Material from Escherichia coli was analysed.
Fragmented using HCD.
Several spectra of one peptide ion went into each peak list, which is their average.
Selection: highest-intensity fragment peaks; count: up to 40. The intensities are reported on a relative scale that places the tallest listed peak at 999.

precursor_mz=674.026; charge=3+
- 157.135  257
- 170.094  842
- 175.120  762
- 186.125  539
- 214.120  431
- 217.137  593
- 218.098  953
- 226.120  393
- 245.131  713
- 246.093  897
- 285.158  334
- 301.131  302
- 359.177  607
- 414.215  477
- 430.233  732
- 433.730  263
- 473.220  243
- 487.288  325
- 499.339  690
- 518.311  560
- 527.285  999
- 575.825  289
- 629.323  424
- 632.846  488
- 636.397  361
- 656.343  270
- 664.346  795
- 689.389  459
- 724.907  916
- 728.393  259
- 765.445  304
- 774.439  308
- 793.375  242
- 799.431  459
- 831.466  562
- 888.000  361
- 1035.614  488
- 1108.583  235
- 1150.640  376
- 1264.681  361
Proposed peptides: {"NMINVALNN(deam)GTLQHPVKGV": "99%"}
Mods: deamidation on N9
Formula: C87H146N26O27S
Calculated mass: 2019.0571 Da
Bonds covered: 10 of 18
Taxon: Escherichia coli
Order taken from the database: N1-M2, G10-Q13, P15-V19
Fragment matches: a2 = 218.098, y14++ = 724.907, b2 = 246.093, internal MI = 245.131, y5 = 499.339, b3 = 359.177, internal MI-CO = 217.137, y16++ = 831.466, y10++ = 518.311, internal KG = 186.125, y10 = 1035.614, y12++ = 632.846, y13++ = 689.389, internal NV = 214.120, y11 = 1150.640, y6 = 636.397, y12 = 1264.681, y17++ = 888.000, internal NVA = 285.158, y15++ = 774.439, y15-H2O++ = 765.445, y11++ = 575.825, b4 = 473.220